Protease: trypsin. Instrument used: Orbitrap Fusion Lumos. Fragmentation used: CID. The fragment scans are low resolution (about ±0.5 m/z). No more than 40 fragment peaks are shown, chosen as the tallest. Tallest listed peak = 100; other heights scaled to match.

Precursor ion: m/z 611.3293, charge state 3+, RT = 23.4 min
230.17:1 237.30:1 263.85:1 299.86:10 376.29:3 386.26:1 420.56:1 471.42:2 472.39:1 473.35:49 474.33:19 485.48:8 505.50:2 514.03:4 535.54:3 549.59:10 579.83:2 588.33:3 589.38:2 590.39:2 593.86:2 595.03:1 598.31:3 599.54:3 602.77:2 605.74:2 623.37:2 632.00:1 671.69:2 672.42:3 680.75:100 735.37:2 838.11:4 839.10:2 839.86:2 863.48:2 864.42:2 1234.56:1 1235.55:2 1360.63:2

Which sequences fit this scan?
(tmt)-RPDNQEGAFDPK(tmt) (high, 99%)

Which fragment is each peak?
- 376.29: y1 +K(tmt)
- 473.35: y2 +P
- 588.33: y3 +D
- 735.37: y4 +F
- 863.48: y6 +GA
- 386.26: b1 +(tmt)-R
- 598.31: b3 +PD
- 299.86: b3(2+)
- 485.48: b6(2+) +NQE
- 514.03: b7(2+) +G
- 549.59: b8(2+) +A
- 680.75: b10(2+) +FD
- 474.33: y2 iso1

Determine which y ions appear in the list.
y1, y2, y3, y4 and y6.

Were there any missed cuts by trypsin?
No missed sites.

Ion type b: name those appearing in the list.
b1, b3, b6, b7, b8 and b10.

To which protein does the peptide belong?
RING finger protein 145 (RNF145, Q96MT1), residues 636 to 647.